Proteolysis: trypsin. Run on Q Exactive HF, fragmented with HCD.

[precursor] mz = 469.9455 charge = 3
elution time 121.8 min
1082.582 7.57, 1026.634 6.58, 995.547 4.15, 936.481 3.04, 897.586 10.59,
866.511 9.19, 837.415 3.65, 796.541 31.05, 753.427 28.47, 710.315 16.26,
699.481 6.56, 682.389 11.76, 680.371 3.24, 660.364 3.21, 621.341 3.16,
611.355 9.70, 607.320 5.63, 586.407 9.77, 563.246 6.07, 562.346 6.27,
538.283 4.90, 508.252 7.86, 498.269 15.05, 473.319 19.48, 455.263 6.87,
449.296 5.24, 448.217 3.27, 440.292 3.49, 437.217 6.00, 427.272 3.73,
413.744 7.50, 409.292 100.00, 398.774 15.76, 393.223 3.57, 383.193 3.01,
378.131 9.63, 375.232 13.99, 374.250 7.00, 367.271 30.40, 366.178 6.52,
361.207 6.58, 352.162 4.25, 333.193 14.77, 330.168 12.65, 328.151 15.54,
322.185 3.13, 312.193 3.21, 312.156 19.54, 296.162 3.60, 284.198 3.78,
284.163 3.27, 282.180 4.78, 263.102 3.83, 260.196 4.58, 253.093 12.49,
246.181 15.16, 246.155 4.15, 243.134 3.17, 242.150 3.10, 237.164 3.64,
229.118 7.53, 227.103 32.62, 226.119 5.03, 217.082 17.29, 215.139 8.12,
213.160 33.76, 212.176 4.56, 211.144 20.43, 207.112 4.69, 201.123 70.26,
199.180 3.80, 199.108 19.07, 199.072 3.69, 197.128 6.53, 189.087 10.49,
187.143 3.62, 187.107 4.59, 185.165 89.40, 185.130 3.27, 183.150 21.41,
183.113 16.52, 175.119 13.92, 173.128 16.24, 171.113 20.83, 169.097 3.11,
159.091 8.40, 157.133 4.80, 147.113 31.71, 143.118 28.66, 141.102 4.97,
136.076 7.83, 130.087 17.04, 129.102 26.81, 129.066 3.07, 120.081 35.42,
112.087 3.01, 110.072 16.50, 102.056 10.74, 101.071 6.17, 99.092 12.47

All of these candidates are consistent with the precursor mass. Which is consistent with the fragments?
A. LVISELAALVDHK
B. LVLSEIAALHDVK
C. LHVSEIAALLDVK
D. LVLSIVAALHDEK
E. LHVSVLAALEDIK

B.

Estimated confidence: almost certain
Labelled peaks: 102.056: imm E, 110.072: imm H, 129.102: y1-H2O, 130.087: y1-NH3, 147.113: y1, 185.165: a2, 213.160: b2, 246.181: y2, 312.156: internal LSE-H2O, 322.185: internal ALH, 330.168: internal LSE, 352.162: internal HDV, 361.207: y3, 366.178: internal LHD, 393.223: internal AALH, 437.217: internal ALHD, 498.269: y4, 611.355: y5, 682.389: y6, 753.427: y7, 866.511: y8, 995.547: y9, 1082.582: y10